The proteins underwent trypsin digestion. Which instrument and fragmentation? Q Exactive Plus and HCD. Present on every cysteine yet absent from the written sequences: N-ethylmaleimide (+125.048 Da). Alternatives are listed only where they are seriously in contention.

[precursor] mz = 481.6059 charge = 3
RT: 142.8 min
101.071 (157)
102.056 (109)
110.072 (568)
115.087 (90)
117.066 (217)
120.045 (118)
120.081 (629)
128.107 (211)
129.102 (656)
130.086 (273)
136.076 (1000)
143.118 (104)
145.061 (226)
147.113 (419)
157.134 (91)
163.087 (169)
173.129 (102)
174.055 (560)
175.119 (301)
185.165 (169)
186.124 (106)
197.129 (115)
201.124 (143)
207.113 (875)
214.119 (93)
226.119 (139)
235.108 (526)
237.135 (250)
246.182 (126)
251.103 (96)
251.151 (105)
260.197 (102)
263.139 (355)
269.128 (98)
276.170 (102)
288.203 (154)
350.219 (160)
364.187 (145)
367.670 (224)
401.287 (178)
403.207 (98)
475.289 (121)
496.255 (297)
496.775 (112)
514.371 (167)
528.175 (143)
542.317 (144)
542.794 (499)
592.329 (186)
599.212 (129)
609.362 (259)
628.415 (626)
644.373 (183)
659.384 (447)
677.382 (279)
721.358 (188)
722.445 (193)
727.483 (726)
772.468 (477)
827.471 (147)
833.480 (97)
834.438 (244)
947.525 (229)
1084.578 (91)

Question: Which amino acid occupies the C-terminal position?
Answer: Lysine [K].

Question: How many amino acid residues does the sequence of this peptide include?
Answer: Its length is 12 residues.

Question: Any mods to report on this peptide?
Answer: No modifications to list.

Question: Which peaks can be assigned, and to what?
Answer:
101.071: imm. Q
120.081: imm. F
129.102: y1-H2O+
130.086: y1-NH3+
136.076: imm. Y
147.113: y1+
186.124: b2+
246.182: y2+
364.187: int LSY
496.255: b4+
592.329: y5-NH3+
609.362: y5+
722.445: y6+
833.480: y7-NH3+

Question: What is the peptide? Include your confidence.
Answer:
* GKFYPQLSYLVK (prob. 99%)
Probable second peptide in the scan: AYVNLLLR, 2+, precursor 481.30. Ions: y1+ 175.119, b2+ 235.108, y2+ 288.203, y3+ 401.287, y4+ 514.371, y5+ 628.415, y6+ 727.483